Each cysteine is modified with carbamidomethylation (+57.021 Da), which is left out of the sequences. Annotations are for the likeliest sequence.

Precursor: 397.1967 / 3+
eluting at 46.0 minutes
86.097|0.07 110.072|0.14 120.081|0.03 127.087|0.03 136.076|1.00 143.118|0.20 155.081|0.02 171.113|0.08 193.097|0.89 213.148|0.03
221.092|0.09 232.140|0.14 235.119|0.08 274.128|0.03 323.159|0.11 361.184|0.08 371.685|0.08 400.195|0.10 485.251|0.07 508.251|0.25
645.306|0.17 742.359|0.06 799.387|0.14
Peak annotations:
232.140 → y2 +GR
361.184 → y3 +E
508.251 → y4 +F
645.306 → y5 +H
323.159 → y5++
742.359 → y6 +P
371.685 → y6++
799.387 → y7 +G
400.195 → y7++
485.251 → y9++ +GL
221.092 → b2 +GY
193.097 → a2
127.087 → internal GP-CO
143.118 → internal GL-CO
155.081 → internal GP
171.113 → internal GL
235.119 → internal PH
86.097 → imm(L/I)
110.072 → imm(H)
120.081 → imm(F)
136.076 → imm(Y)
Possible identities:
1) GYGLGPHFEGR (confidence 0.99)
PTMs: none
Chemical formula: C54H76N16O15
Calculated monoisotopic mass: 1188.5676 Da
Precursor error: +0.6 ppm
Explained intensity: 99%
Bonds covered: 7 of 10
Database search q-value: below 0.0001
Measured neutral mass: 1188.568 Da
Residues whose order the peaks leave open: G1-Y2, G3-L4, G10-R11

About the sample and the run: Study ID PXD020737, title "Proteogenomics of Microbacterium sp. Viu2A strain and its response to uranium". Sampled organism(s): Microbacterium sp. Conditions of this sample: strain: Viu2A. Proteins were proteolysed with trypsin. The spectra were recorded on Q Exactive HF.